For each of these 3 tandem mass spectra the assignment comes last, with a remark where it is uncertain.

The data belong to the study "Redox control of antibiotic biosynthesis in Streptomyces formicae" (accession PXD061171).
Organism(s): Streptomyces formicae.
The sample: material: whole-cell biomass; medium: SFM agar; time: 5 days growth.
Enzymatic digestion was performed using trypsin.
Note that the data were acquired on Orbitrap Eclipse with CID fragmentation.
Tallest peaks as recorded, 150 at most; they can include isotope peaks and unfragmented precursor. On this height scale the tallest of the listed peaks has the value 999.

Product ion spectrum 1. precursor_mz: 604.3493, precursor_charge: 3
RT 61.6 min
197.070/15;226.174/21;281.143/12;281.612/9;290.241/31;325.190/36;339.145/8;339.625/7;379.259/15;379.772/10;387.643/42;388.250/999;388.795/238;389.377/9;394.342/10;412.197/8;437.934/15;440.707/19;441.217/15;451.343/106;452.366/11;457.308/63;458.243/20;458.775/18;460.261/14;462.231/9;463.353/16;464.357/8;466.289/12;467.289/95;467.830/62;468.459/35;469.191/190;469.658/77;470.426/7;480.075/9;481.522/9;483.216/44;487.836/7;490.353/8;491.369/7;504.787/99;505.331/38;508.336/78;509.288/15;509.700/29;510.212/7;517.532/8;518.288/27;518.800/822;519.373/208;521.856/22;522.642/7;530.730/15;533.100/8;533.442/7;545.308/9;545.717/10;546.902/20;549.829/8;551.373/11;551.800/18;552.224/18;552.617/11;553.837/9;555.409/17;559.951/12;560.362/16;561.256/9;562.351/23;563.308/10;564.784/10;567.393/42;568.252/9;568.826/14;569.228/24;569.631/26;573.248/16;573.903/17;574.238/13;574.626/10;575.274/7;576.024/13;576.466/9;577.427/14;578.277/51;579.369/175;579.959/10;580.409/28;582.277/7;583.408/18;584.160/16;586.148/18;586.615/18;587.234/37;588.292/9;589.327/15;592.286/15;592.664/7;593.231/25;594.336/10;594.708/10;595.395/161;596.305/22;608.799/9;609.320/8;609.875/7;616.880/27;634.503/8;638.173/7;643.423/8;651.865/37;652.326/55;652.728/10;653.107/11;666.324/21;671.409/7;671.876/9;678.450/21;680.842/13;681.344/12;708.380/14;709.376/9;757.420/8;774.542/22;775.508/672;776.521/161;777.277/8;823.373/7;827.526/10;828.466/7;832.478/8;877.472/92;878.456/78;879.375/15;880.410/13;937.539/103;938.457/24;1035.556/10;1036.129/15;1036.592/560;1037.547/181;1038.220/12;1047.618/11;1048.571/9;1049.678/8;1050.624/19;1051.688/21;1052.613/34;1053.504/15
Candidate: (tmtpro)-SASC(cam)LGGVPVQK(tmtpro)
Est. probability: 30%
Alternatives: none found
Peak assignments:
325.190 internal PVQ
388.250 y4++
466.289 y6++
551.373 y8++
562.351 y2-NH3
579.369 y2
678.450 y3
775.508 y4
776.521 y4 isotope

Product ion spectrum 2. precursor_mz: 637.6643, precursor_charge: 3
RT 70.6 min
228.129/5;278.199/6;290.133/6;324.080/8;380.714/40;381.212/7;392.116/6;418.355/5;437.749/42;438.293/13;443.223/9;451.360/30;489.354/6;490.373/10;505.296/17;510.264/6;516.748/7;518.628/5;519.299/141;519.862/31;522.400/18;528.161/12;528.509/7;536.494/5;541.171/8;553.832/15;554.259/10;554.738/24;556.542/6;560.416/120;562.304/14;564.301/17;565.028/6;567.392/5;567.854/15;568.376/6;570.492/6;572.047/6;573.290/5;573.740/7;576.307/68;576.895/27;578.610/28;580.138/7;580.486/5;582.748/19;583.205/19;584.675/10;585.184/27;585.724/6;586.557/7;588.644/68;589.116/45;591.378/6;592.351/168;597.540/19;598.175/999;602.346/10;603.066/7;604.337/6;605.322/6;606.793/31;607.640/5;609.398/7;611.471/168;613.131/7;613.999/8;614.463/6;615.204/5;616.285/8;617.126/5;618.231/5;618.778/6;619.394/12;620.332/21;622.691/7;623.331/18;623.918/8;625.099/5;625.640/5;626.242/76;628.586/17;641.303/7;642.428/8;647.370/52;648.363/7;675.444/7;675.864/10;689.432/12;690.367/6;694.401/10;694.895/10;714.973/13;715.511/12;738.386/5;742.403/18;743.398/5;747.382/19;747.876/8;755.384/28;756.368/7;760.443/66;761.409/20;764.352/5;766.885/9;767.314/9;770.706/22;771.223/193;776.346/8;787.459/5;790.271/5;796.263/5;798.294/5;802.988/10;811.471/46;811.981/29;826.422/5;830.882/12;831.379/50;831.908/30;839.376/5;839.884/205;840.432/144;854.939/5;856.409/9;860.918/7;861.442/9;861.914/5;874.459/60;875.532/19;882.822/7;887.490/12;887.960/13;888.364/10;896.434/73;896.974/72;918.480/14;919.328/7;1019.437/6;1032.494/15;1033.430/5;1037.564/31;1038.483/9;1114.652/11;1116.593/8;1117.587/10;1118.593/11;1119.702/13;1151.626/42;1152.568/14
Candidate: (tmtpro)-DVQLNYNPTGSGAGIT
Est. probability: 90%
Alternatives: none found
Mass error: +0.2 ppm
Explained intensity: 11%
Taxon: Streptomyces formicae
Termini: one end was not made by the enzyme
Peak assignments:
519.299 b2
562.304 y7
619.394 a3
647.370 b3
648.363 b3 isotope
742.403 y9-H2O
743.398 y9-H2O isotope
760.443 b4
856.409 y10-H2O
874.459 y10
1037.564 b6
1151.626 b7

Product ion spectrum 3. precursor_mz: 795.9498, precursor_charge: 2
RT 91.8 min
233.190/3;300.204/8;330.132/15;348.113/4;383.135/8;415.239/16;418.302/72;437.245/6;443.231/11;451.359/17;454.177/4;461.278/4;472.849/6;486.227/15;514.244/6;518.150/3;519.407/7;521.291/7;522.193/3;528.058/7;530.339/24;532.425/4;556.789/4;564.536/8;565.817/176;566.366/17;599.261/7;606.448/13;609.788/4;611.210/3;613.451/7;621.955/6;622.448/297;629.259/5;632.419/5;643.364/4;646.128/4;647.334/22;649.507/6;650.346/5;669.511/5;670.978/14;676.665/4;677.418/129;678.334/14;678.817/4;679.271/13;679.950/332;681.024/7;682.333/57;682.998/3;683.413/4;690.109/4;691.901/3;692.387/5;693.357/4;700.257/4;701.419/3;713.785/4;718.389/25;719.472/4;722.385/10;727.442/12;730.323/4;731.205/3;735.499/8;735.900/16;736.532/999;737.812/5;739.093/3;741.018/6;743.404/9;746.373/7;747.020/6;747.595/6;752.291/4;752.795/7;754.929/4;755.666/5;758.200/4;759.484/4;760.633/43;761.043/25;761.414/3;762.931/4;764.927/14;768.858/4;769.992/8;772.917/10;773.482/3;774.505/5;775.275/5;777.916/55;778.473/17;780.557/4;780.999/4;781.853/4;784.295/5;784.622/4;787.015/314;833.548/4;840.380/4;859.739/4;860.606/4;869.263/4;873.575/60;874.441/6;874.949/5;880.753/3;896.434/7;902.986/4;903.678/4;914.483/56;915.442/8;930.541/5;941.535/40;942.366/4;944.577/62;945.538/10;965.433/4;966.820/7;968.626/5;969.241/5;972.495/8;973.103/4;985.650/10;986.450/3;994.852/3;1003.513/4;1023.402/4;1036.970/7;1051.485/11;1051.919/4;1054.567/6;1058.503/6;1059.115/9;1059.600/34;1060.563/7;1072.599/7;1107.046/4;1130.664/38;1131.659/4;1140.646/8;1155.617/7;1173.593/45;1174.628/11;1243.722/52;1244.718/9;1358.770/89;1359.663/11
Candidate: (tmtpro)-ITSAPVADALDLT
Est. probability: 99%
Alternatives: none found
Mass error: +0.9 ppm
Explained intensity: 16%
Taxon: Streptomyces formicae
Termini: one end was not made by the enzyme
Peak assignments:
418.302 b1
647.334 y6
677.418 b4
914.483 y9
944.577 b7
1054.567 y11-H2O
1059.600 b8
1130.664 b9
1131.659 b9 isotope
1155.617 y12-H2O
1173.593 y12
1243.722 b10
1244.718 b10 isotope
1358.770 b11